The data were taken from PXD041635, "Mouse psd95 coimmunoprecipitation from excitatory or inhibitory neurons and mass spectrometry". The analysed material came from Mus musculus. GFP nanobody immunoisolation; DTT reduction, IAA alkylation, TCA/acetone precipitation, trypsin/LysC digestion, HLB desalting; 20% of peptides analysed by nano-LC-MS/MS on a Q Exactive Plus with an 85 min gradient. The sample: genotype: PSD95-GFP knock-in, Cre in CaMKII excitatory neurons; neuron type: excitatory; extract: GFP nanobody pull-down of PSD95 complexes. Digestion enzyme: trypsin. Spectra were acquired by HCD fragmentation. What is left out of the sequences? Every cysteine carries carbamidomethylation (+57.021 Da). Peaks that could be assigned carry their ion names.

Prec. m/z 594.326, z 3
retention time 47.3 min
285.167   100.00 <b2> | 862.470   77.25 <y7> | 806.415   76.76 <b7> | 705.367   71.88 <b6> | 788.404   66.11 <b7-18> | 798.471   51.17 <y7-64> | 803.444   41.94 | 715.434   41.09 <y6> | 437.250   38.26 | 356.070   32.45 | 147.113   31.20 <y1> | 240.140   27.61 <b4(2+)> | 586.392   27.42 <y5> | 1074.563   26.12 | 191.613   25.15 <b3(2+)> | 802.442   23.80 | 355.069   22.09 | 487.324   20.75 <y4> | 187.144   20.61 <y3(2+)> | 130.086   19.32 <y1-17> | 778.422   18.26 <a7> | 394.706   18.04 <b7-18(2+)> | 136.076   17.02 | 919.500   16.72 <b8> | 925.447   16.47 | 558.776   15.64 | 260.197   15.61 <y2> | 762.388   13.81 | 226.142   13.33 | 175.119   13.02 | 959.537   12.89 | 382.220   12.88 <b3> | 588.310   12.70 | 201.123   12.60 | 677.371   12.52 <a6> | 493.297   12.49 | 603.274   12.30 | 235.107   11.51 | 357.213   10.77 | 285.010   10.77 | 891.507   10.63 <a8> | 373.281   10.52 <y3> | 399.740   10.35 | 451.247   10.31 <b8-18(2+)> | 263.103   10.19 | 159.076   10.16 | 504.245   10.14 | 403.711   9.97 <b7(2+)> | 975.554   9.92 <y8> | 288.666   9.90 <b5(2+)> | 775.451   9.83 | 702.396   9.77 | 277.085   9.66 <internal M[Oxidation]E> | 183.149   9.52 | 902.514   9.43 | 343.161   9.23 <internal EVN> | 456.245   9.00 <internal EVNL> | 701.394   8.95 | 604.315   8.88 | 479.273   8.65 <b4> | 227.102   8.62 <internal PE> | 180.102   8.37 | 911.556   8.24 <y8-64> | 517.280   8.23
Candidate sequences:
#1 RQPPPETIM[Oxidation]EVNLLK (0.99)
Mods: oxidation on M9
Formula: C78H133N21O24S
Share of listed intensity explained: 64%
Protein: Disks large homolog 3 (Dlg3, P70175)